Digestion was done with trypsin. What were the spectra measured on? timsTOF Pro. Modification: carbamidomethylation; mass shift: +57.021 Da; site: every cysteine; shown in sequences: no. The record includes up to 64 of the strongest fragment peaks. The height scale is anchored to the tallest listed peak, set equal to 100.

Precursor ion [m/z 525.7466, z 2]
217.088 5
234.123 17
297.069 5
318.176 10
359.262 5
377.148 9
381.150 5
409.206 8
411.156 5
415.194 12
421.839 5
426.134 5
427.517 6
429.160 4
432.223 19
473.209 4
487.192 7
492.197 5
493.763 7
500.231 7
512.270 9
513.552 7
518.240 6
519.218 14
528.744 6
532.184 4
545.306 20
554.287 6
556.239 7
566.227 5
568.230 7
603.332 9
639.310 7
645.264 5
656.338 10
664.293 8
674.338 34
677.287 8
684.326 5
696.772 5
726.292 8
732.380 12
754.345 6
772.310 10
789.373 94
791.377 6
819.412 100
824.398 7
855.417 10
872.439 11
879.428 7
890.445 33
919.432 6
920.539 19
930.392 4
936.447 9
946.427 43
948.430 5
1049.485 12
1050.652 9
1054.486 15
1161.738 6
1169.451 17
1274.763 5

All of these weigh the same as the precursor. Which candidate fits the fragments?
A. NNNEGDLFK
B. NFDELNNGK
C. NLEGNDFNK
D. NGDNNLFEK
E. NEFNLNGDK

Choose B, NFDELNNGK. Looking at matched b and y ions, we get 1 for A, 7 for B, 1 for C, 2 for D and 1 for E.

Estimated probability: 0.99
Identified fragments: 234.123 = a(2), 318.176 = y(3), 377.148 = b(3), 415.194 = y(4)-NH3, 432.223 = y(4), 545.306 = y(5), 656.338 = y(6)-H2O, 674.338 = y(6), 789.373 = y(7), 919.432 = y(8)-NH3, 936.447 = y(8)